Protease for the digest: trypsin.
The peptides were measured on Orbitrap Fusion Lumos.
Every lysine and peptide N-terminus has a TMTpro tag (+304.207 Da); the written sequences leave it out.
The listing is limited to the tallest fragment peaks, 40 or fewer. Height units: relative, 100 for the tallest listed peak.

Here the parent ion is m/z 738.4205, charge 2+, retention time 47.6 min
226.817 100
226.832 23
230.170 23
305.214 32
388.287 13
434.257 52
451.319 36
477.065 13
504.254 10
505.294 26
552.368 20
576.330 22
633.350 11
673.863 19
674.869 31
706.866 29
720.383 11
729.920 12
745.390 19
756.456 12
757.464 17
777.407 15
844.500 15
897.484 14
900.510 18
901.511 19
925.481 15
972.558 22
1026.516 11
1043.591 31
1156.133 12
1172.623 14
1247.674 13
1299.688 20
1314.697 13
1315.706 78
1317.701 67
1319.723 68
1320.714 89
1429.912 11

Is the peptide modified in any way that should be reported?
No.

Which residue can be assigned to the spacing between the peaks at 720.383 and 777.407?
A residue mass of 57.021, that of glycine (G), matches the observed gap of 57.024.

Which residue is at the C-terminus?
K = lysine.

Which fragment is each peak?
ion	m/z
y1 +K	451.319
y2 +T	552.368
y4 +GF	756.456
y6 +GS	900.510
b1 +E	434.257
b2 +A	505.294
b3 +A	576.330
b4 +G	633.350
b5 +S	720.383
b6 +G	777.407
whole tag	305.214
y6 iso1	901.511

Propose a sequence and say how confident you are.
* EAAGSGFTK (prob. 99%)

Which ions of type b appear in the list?
b1, b2, b3, b4, b5 and b6.